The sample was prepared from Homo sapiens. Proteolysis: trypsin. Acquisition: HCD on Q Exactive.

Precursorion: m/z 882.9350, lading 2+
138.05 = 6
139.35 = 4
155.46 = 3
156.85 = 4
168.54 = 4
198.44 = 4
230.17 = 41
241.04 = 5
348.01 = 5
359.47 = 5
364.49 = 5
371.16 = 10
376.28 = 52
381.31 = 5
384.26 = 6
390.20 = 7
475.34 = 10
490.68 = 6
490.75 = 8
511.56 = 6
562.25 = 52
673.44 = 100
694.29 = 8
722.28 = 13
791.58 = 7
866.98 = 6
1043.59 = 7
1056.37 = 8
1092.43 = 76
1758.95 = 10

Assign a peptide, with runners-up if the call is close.
[TMT6plex]-C[Carbamidomethyl]GDC[Carbamidomethyl]PSADPTVK[TMT6plex] - 0.99

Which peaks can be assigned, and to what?
tag ion	230.17
PSAD internal	371.16
y1	376.28
b1	390.20
y2	475.34
b3	562.25
y4	673.44
a4	694.29
b4	722.28
y8	1043.59
b8	1092.43

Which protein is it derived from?
Elongator complex protein 1 (ELP1, O95163), residues 453 to 464.

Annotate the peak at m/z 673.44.
Ion y4 is the peak at m/z 673.44: the last 4 residues (PTVK), charge 1+.

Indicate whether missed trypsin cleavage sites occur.
No.